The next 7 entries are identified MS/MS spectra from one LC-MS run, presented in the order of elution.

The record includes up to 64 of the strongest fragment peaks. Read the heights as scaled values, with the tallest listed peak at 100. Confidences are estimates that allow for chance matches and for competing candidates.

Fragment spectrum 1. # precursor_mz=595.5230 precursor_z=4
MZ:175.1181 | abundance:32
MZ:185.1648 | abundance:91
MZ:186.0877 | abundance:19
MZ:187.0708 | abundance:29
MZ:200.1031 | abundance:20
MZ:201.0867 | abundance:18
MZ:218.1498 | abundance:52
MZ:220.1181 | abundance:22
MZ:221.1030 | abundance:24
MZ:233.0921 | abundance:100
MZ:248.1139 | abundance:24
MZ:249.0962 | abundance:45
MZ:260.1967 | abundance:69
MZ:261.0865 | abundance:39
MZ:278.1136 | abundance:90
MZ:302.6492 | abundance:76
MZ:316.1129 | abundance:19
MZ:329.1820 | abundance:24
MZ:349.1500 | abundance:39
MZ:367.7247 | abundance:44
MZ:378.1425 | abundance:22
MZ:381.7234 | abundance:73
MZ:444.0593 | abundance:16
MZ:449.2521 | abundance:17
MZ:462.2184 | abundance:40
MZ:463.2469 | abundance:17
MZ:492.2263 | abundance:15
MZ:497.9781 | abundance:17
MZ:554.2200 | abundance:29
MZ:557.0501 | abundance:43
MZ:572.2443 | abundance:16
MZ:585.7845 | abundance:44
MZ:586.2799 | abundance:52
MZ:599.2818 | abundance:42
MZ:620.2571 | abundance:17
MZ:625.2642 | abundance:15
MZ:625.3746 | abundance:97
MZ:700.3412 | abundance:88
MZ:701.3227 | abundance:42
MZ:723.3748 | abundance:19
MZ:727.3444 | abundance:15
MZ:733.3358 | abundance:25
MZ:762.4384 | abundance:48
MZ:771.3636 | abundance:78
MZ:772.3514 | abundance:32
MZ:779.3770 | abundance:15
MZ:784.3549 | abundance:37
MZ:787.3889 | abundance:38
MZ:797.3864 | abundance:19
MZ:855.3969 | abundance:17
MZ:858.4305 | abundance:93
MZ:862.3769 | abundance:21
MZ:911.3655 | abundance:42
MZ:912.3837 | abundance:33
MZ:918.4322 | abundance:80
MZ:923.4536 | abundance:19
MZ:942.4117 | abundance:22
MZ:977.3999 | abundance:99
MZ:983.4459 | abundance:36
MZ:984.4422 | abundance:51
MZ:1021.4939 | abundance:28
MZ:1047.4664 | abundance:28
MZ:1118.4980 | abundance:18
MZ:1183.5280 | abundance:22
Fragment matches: 218.1498: y2 | 261.0865: b2-17 | 278.1136: b2 | 316.1129: int EAD | 329.1820: y3-18 | 349.1500: b3 | 462.2184: y4 | 599.2818: y5 | 771.3636: y7 | 787.3889: b7 | 918.4322: y8 | 1047.4664: y9 | 1118.4980: y10
ID: YNAQGRPTGEADAEFATHDEAK as its M+1 isotope, probability 0.90
Matched intensity: 23%
Protein: Heterolocus tagous nuclear ribonucleoprotein (EmuJ_000083900, A0A087VXY3)
Residues whose order the peaks leave open: Y1-N2, Q4-P7, T8-D12, A16-T17, D19-E20, A21-K22

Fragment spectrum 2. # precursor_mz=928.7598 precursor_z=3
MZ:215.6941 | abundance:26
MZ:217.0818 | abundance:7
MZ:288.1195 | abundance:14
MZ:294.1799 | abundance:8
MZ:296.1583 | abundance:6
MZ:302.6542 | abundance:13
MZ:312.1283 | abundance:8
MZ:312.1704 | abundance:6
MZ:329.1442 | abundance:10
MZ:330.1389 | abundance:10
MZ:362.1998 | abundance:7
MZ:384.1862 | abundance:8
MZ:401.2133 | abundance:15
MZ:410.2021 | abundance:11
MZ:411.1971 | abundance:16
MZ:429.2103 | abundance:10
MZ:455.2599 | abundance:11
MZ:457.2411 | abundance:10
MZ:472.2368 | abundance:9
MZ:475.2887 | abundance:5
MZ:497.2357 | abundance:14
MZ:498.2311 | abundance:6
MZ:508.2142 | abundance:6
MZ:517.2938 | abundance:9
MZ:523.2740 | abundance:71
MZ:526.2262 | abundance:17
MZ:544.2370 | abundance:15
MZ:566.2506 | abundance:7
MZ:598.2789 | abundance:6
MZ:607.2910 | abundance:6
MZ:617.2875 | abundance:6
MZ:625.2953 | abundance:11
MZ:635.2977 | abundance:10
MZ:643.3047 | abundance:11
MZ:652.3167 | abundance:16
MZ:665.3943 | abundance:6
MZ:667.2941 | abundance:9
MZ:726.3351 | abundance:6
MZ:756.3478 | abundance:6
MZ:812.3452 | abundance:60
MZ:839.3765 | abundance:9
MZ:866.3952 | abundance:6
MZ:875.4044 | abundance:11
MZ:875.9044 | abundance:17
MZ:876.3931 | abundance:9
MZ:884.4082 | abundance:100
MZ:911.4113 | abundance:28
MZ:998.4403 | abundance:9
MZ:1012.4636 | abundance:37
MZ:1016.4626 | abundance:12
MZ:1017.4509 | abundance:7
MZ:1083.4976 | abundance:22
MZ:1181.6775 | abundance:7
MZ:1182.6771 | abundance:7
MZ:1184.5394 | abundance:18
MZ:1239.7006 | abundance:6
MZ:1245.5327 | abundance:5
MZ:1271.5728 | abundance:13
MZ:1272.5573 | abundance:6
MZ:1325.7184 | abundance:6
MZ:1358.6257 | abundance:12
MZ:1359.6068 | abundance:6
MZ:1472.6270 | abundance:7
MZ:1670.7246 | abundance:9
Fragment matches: 296.1583: int PPT | 312.1283: b5-18 | 329.1442: int GGVD | 330.1389: b5 | 401.2133: a6 | 410.2021: int NPPT | 411.1971: b6-18 | 429.2103: b6 | 497.2357: int PPTNS | 523.2740: y5 | 526.2262: b7-18 | 544.2370: b7 | 625.2953: b8-18 | 635.2977: y6-17 | 643.3047: b8 | 652.3167: y6 | 726.3351: b9-18 | 812.3452: y7 | 875.4044: y17-18^2+ | 875.9044: y17-17^2+ | 884.4082: y17^2+ | 911.4113: y8 | 998.4403: b12-18 | 1012.4636: y9 | 1016.4626: b12 | 1083.4976: y10 | 1184.5394: y11 | 1271.5728: y12 | 1358.6257: y13 | 1670.7246: y16
ID: AGSGGVDVTSANPPTNSSTATVC[Carbamidomethyl]EPGGHR as its M+1 isotope, probability 0.98
Matched intensity: 69%
Protein: Proteasomal ATPase associated factor 1 (EmuJ_001114000, A0A068YMI7)
Residues whose order the peaks leave open: A1-G5, T9-N12, P14-N16, P25-R29

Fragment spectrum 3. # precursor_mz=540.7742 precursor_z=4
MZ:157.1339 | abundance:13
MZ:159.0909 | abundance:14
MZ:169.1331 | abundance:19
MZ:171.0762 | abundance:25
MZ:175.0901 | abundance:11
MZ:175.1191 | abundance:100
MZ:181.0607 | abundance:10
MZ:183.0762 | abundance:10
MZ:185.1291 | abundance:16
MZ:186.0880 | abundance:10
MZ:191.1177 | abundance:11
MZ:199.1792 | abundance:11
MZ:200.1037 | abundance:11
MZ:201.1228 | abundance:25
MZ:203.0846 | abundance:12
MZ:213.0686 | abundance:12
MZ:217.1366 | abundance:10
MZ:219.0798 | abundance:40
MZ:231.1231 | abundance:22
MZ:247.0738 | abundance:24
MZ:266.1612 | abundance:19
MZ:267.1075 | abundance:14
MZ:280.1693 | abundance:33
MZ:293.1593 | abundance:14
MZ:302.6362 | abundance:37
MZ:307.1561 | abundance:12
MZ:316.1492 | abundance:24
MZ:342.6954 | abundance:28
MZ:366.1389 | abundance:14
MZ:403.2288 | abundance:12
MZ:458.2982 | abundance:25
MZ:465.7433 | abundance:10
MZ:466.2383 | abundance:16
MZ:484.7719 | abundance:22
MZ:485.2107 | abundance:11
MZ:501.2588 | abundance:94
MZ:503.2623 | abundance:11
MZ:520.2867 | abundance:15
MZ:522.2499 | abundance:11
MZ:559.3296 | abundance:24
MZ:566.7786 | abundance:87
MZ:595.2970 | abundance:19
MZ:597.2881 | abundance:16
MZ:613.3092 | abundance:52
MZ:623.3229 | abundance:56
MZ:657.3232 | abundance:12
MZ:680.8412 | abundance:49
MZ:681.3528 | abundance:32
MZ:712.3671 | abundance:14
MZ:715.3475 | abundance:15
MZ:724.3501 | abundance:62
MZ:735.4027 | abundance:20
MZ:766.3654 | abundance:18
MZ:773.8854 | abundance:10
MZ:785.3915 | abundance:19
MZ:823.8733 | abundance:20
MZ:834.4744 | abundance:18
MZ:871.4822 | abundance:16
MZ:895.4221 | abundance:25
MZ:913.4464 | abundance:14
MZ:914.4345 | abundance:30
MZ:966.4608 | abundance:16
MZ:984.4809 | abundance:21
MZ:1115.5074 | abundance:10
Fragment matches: 175.0901: int MA-28 | 175.1191: y1 | 200.1037: int AQ | 203.0846: int MA | 266.1612: b2 | 267.1075: int HE | 280.1693: y4^2+ | 307.1561: b5^2+ | 316.1492: int SDL | 403.2288: y3 | 465.7433: y7^2+ | 466.2383: b4 | 485.2107: int HEAF | 501.2588: y8^2+ | 559.3296: y4 | 566.7786: y9^2+ | 595.2970: b5-18 | 613.3092: b5 | 623.3229: y10^2+ | 657.3232: y5-17 | 680.8412: y11^2+ | 712.3671: b6 | 715.3475: y12-18^2+ | 724.3501: y12^2+ | 773.8854: y13^2+ | 785.3915: y6-17 | 913.4464: y7-17 | 914.4345: b8 | 984.4809: y8-17
ID: KHEAFVSDLMAQQDRVER as its M+1 isotope, probability 0.99
Matched intensity: 57%
Protein: Alpha actinin sarcomeric (EmuJ_000856100, A0A068Y8Y2)
Residues whose order the peaks leave open: K1-H2, E3-A4, Q12-D14, V16-E17

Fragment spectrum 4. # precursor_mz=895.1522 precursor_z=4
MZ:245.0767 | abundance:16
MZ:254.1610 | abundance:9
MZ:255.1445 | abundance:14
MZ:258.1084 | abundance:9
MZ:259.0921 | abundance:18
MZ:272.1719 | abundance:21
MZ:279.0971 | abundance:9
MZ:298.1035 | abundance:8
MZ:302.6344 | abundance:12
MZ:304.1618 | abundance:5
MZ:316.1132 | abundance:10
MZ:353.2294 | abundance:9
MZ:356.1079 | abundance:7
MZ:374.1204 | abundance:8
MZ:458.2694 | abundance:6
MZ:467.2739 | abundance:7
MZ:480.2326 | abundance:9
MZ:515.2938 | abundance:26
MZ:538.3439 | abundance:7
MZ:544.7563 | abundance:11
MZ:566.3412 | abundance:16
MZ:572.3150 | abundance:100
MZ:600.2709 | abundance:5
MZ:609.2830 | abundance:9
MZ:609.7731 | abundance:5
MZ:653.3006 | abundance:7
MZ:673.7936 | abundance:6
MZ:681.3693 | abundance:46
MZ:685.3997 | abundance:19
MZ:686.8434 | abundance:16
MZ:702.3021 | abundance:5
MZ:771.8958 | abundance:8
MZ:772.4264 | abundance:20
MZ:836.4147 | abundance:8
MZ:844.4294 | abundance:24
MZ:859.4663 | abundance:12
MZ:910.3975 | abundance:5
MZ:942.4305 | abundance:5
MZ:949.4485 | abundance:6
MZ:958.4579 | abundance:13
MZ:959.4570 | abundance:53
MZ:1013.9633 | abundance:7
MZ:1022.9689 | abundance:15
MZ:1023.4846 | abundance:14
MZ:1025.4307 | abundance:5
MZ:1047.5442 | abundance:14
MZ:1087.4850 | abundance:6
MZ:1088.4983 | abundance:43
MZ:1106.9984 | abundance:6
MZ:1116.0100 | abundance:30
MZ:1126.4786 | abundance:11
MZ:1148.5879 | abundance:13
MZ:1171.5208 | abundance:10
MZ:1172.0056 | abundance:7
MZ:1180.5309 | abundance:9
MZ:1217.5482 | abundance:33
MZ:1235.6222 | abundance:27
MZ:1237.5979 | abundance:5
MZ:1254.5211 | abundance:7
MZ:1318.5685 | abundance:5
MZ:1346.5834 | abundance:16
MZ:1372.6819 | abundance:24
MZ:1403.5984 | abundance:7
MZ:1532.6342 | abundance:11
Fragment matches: 245.0767: int DE | 254.1610: b2 | 255.1445: y2-17 | 259.0921: int EE | 272.1719: y2 | 279.0971: int DY | 298.1035: int EEG-18 | 316.1132: int EEG | 353.2294: b3 | 356.1079: int DEE-18 | 374.1204: int DEE | 458.2694: y4 | 467.2739: b4 | 480.2326: b8^2+ | 515.2938: y5 | 538.3439: a5 | 544.7563: b9^2+ | 566.3412: b5 | 572.3150: y6 | 600.2709: b10-18^2+ | 609.2830: b10^2+ | 673.7936: b11^2+ | 681.3693: b6 | 685.3997: y7 | 686.8434: y14^2+ | 702.3021: b12^2+ | 771.8958: y16^2+ | 772.4264: y8 | 836.4147: y17^2+ | 844.4294: b7 | 859.4663: y9 | 942.4305: b8-17 | 949.4485: y19-18^2+ | 958.4579: y19^2+ | 959.4570: b8 | 1013.9633: y20-18^2+ | 1022.9689: y20^2+ | 1047.5442: y11 | 1087.4850: y21^2+ | 1088.4983: b9 | 1106.9984: y22-18^2+ | 1116.0100: y22^2+ | 1148.5879: y12 | 1171.5208: y23-18^2+ | 1172.0056: y23-17^2+ | 1180.5309: y23^2+ | 1217.5482: b10 | 1235.6222: y13 | 1346.5834: b11 | 1372.6819: y14 | 1403.5984: b12 | 1532.6342: b13
ID: RPVNVDYDEEEGEEEDEGIHSTSTSSLGGSVPR as its M+1 isotope, probability 0.99
Matched intensity: 90%
Protein: Lamin dm0 (EmuJ_000973500, A0A068YB74)
Residues whose order the peaks leave open: R1-P2, E15-D16, G18-I19, S23-T24, S30-V31, P32-R33

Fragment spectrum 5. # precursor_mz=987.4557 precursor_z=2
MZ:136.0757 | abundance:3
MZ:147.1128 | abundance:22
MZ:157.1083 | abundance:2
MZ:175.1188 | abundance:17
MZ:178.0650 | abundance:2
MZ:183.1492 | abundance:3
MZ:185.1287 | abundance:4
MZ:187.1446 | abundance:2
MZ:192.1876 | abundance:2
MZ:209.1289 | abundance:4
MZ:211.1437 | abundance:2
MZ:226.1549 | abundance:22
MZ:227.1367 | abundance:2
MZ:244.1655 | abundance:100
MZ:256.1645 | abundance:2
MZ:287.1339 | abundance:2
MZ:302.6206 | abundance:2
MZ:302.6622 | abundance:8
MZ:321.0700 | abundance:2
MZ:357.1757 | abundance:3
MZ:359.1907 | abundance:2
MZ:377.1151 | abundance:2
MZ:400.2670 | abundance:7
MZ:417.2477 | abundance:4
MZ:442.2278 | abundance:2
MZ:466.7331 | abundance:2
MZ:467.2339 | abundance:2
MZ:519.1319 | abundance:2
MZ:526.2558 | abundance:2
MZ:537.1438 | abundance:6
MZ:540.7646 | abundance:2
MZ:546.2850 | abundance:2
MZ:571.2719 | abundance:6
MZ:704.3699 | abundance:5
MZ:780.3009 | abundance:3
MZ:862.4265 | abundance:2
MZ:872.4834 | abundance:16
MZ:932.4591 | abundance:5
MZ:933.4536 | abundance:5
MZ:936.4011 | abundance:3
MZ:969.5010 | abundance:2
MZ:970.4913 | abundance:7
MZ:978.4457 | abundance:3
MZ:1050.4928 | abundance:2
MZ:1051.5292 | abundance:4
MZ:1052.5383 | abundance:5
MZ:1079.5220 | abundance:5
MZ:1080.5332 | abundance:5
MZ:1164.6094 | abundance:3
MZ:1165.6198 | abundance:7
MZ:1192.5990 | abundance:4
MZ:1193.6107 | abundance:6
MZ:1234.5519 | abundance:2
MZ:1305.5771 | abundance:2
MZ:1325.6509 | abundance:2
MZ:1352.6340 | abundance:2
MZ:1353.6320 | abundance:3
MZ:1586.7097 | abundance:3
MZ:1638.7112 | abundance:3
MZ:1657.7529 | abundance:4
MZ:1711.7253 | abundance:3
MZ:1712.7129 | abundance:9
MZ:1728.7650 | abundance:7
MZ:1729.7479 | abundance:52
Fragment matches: 136.0757: Imm-Y | 147.1128: y1 | 226.1549: y2-18 | 227.1367: y2-17 | 244.1655: y2 | 256.1645: int LAA | 359.1907: y3 | 377.1151: int C[Carbamidomethyl]TD | 442.2278: y4-18 | 466.7331: b8^2+ | 467.2339: b8^2+ iso1 | 537.1438: int C[Carbamidomethyl]C[Carbamidomethyl]TD | 704.3699: b6 | 780.3009: y6 | 932.4591: b8 | 1051.5292: a9 | 1052.5383: a9 iso1 | 1079.5220: b9 | 1080.5332: b9 iso1 | 1164.6094: a10 | 1165.6198: a10 iso1 | 1192.5990: b10 | 1193.6107: b10 iso1 | 1352.6340: b11 | 1353.6320: b11 iso1 | 1711.7253: b14-17 | 1728.7650: b14
ID: RLAAYENNFIC[Carbamidomethyl]C[Carbamidomethyl]TDPK as its M+2 isotope, probability 0.95
Matched intensity: 54%
Residues whose order the peaks leave open: R1-E6, C12-T13

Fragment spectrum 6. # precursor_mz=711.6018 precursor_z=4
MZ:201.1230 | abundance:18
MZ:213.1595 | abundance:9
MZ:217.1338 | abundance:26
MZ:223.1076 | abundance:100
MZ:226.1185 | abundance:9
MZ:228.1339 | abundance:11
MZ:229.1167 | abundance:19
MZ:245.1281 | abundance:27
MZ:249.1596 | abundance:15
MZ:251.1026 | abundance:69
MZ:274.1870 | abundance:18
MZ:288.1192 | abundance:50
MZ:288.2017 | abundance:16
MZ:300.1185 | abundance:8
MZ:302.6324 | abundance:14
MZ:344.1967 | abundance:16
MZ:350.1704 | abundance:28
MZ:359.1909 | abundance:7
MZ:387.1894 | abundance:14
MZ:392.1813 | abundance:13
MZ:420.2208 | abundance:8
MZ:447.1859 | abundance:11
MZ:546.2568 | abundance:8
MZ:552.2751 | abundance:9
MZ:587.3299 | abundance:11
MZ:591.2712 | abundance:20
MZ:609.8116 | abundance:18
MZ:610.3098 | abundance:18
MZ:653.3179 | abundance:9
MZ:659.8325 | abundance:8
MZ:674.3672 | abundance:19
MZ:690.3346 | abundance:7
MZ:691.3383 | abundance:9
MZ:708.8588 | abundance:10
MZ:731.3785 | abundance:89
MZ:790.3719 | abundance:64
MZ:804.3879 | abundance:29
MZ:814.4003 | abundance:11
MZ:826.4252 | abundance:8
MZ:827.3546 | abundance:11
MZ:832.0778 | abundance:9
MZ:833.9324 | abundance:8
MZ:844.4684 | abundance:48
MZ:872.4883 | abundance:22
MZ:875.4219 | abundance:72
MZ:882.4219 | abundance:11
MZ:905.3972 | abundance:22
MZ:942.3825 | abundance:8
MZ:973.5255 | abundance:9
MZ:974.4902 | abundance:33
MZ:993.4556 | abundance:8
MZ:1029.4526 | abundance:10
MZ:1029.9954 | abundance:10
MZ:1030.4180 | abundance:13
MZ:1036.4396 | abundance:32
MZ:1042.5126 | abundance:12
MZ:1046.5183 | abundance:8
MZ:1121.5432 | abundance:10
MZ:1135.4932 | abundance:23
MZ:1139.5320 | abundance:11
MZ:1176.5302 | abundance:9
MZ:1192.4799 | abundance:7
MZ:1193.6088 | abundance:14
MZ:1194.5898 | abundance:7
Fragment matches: 223.1076: a2 | 251.1026: b2 | 350.1704: b3 | 587.3299: y6 | 708.8588: y14^2+ | 731.3785: y8 | 833.9324: y16^2+ | 844.4684: y9 | 1176.5302: b10
ID: SYVIANHFEDHINSENKLGSGGNIAR as its M+1 isotope, probability 0.90
Matched intensity: 29%
Protein: Ubiquitin carboxyl-terminal hydrolase (EmuJ_000837800, A0A068YBX3)
Residues whose order the peaks leave open: S1-Y2, I4-D10, H11-I12, N13-K17, G19-S20, G21-R26

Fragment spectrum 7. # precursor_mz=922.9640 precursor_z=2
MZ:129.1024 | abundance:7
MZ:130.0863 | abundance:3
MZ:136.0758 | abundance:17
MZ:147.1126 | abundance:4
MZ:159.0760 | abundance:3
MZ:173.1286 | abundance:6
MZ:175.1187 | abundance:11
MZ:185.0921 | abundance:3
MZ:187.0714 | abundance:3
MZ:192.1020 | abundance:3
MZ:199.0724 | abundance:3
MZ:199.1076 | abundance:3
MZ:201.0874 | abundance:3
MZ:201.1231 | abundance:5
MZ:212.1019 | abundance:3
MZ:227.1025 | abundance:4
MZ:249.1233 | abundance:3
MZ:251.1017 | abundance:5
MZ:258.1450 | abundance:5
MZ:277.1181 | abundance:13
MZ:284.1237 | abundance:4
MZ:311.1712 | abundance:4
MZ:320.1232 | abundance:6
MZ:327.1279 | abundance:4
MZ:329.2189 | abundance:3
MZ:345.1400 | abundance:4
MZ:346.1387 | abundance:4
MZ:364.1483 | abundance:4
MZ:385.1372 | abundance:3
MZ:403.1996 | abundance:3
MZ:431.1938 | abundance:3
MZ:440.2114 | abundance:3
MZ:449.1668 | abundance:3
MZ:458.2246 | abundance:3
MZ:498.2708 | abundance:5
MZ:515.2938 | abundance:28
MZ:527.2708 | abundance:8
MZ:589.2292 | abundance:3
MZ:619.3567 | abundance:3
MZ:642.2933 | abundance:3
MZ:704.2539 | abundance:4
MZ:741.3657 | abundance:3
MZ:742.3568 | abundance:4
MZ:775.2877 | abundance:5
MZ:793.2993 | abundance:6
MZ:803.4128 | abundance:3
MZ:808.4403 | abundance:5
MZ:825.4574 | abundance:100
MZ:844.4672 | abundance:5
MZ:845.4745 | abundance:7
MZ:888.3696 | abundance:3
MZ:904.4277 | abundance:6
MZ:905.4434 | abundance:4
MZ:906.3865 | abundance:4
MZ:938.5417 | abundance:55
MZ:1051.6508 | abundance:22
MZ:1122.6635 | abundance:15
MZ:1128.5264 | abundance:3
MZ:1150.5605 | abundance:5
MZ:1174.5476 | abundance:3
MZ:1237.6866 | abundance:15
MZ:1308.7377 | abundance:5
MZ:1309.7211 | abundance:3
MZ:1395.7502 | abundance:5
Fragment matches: 159.0760: int SA | 175.1187: y1 | 187.0714: int AD | 199.1076: int PT | 212.1019: int PN | 249.1233: int FE-28 | 277.1181: int FE | 311.1712: int PNV | 320.1232: b3 | 345.1400: int SADA | 346.1387: int FES-18 | 364.1483: int FES | 449.1668: b4 | 498.2708: y5-17 | 515.2938: y5 | 589.2292: b6-18 | 704.2539: b7-18 | 775.2877: b8-18 | 793.2993: b8 | 825.4574: y8 | 888.3696: b9-18 | 906.3865: b9 | 938.5417: y9 | 1122.6635: y11 | 1237.6866: y12 | 1308.7377: y13 | 1395.7502: y14
ID: GDFESADAILPNVPTAAR as its M+1 isotope, probability 0.99
Matched intensity: 64%
Protein: Beta'-coat protein (EmuJ_000262400, A0A087W284)
Residues whose order the peaks leave open: G1-F3, P11-V13, P14-A17

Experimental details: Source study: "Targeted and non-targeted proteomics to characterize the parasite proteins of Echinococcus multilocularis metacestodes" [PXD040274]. The material is from Echinococcus multilocularis. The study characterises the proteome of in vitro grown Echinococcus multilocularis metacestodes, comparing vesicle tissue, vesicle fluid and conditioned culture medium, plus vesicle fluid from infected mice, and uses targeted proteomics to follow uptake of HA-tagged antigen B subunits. The sample: material: metacestode vesicle tissue; method: nanoLC C18, Q Exactive, data-dependent label-free. enzyme=trypsin. The peptide ions were fragmented by HCD.